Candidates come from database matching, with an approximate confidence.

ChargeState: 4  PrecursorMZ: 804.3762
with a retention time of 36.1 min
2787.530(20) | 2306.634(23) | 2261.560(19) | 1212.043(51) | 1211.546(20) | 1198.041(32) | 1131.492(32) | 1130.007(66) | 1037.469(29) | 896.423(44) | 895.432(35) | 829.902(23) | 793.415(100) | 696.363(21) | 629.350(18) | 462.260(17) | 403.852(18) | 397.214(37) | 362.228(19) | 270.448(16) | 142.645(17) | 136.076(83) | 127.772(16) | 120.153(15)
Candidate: WAEALREMSGRLEEMPGEEGYPAYLSSR (prob. 60%)
Precursor neutral mass: 3213.476 Da
Fragment matches:
m/z 793.415: y(7)
m/z 136.076: Y immonium
m/z 1130.007: b(20)^2+
m/z 1212.043: b(21)^2+ iso1
m/z 397.214: y(7)^2+
m/z 895.432: b(15)^2+
m/z 829.902: b(14)^2+
m/z 696.363: y(6)
m/z 1211.546: b(21)^2+
m/z 462.260: y(4)

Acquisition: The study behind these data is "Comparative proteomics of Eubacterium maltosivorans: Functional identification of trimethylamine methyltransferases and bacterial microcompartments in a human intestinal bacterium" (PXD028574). The origin of the sample is Eubacterium maltosivorans. Sample conditions: material: cells; medium: basal medium with 2.5 g/L peptone and 2.5 g/L yeast extract; time: late exponential phase. The proteins had been digested by trypsin. Acquisition: HCD on Orbitrap Exploris 480.